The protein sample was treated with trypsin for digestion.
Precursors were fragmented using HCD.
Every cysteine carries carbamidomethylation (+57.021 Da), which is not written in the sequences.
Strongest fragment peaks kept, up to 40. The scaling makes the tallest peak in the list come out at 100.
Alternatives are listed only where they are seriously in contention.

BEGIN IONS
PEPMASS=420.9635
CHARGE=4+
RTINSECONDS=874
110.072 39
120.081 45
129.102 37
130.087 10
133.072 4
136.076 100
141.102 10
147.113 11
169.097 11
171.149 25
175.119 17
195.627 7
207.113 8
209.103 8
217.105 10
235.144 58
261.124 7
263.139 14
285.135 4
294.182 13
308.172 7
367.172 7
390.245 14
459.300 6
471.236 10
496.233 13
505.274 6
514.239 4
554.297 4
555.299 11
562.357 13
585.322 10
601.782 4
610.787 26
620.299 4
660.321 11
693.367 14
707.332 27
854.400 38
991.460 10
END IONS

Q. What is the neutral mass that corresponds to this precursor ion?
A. Neutral mass: 1679.825 Da; formula: (m/z − 1.00728) × 4.

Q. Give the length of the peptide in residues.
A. It has 15 residues.

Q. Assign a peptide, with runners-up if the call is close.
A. VYVVGTAHFSDDSKR 99%

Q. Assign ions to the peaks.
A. 110.072 Imm-H, 120.081 Imm-F, 136.076 Imm-Y, 169.097 y4 3+, 175.119 y1, 195.627 y3 2+, 209.103 internal AH, 235.144 a2, 263.139 b2, 285.135 internal HF, 367.172 internal GTAH, 390.245 y3, 496.233 y8 2+, 505.274 y4, 601.782 y11-H2O 2+, 610.787 y11 2+, 620.299 y5, 660.321 y12 2+, 707.332 y6, 854.400 y7, 991.460 y8